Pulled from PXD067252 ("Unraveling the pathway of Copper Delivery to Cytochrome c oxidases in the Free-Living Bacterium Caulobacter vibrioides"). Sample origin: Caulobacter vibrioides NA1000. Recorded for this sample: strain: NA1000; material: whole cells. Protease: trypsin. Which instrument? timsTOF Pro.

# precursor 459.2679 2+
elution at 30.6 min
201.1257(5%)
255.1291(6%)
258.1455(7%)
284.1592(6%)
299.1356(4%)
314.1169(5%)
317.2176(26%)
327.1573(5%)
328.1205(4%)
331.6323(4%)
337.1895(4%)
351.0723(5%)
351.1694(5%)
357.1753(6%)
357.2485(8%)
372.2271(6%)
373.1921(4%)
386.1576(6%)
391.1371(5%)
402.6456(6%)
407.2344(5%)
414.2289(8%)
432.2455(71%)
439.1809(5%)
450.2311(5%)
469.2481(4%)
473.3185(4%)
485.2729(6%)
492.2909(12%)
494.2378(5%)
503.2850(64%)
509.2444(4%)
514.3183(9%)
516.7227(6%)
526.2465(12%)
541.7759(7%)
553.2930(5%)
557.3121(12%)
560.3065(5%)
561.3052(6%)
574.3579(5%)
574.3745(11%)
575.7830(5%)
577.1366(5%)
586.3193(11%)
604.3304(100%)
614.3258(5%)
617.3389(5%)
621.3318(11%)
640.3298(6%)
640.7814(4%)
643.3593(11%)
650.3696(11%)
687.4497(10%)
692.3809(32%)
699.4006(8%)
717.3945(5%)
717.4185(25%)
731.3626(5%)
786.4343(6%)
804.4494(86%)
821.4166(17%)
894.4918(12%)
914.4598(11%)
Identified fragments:
  201.1257 b_2
  317.2176 y_3
  357.1753 internal-AN(deam)GL
  432.2455 y_4
  503.2850 y_5
  586.3193 y_6-H2O
  604.3304 y_6
  640.3298 b_7-H2O
  699.4006 y_7-H2O
  717.4185 y_7
  786.4343 y_8-H2O
  804.4494 y_8
Leading candidate: ISLTAN(deam)GLK
Reliability: very strong, 99%
Modified residues: deamidation on N6
Formula: C40H72N10O14
Monoisotopic mass: 916.5229 Da
Explained intensity: 52%
Bond coverage: 6 of 8
Protein match: 3-phosphoshikimate 1-carboxyvinyltransferase (aroA, B8H6A8)
Protein's organism: Caulobacter vibrioides
Observed mass: 916.521 Da
Stretches of unproven order: G7-K9